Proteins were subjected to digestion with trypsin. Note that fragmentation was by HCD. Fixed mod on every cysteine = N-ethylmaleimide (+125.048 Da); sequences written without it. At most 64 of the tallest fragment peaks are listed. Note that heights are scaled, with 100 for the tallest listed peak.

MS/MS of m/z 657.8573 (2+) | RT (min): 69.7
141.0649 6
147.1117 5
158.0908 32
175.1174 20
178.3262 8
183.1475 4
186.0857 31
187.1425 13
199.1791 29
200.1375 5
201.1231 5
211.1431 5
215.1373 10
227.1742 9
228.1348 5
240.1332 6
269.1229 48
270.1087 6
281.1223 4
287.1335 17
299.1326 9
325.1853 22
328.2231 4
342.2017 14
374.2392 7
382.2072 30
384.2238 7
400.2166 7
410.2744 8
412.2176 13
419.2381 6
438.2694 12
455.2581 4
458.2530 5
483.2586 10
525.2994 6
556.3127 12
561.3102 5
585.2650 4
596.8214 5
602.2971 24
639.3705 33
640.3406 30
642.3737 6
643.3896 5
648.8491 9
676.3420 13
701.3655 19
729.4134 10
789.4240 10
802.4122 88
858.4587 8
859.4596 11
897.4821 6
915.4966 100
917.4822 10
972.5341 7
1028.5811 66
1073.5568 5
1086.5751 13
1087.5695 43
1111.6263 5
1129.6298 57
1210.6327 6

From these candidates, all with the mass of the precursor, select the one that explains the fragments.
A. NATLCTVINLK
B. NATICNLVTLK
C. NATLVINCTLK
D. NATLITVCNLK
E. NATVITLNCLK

Answer: D

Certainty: near certain, 99%
Assigned peaks:
y1	147.11
y3	374.24
y4	602.30
y5	701.37
y6	802.41
y7	915.50
y7^2	458.25
y8	1028.58
y9	1129.63
b2	186.09
b3	287.13
b4	400.22
y4-NH3	585.27
y7-H2O	897.48
y9-H2O	1111.63
y9-H2O^2	556.31
b3-H2O	269.12
b3-NH3	270.11
b4-H2O	382.21
a2	158.09
parent-H2O^2	648.85
internal TL-CO	187.14
internal LI-CO	199.18
internal NL-CO	200.14
internal TV	201.12
internal TL	215.14
internal LI	227.17
internal NL	228.13
internal TLI	328.22